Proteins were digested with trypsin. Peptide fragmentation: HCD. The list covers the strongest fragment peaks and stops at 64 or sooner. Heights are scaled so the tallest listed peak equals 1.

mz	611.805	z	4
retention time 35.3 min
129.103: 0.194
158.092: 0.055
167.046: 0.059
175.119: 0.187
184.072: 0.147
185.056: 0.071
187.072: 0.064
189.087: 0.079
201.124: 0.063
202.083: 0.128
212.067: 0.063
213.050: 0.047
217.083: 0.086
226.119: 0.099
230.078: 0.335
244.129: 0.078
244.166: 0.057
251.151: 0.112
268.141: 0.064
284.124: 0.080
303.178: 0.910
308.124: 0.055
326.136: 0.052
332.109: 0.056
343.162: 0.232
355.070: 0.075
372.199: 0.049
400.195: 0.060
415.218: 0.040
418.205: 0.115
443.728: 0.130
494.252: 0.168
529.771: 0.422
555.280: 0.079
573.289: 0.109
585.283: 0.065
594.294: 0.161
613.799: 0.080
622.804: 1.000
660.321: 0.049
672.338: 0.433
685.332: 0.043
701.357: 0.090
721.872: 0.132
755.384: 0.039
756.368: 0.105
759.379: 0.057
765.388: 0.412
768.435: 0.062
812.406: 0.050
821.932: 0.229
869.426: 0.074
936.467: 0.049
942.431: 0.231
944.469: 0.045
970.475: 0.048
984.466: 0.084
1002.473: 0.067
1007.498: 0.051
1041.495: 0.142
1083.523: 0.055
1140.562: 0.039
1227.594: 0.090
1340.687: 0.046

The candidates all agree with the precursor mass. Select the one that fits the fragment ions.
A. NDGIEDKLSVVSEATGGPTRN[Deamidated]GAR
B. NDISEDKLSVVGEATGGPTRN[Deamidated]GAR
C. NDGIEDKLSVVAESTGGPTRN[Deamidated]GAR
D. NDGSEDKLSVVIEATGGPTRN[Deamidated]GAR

Candidate B: NDISEDKLSVVGEATGGPTRN[Deamidated]GAR. The matched b and y ions number 9 for A, 17 for B, 7 for C and 9 for D.

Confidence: 99%
Peak labels: 175.12 (y1) | 303.18 (y3) | 418.21 (y4) | 415.22 (y8^2) | 443.73 (y9^2) | 494.25 (y10^2) | 529.77 (y11^2) | 594.29 (y12^2) | 622.80 (y13^2) | 672.34 (y14^2) | 721.87 (y15^2) | 765.39 (y16^2) | 821.93 (y17^2) | 701.36 (y21^3) | 230.08 (b2) | 343.16 (b3) | 1002.47 (b9) | 158.09 (y1-17) | 400.20 (y4-18) | 755.38 (y7-17) | 812.41 (y8-17) | 869.43 (y9-17) | 970.48 (y10-17) | 585.28 (y12-18^2) | 613.80 (y13-18^2) | 212.07 (b2-18) | 213.05 (b2-17) | 326.14 (b3-17) | 984.47 (b9-18) | 685.33 (b13-17^2) | 202.08 (a2) | 187.07 (GE internal) | 189.09 (SE-28 internal) | 201.12 (IS internal) | 217.08 (SE internal) | 244.13 (DK internal) | 332.11 (SED internal)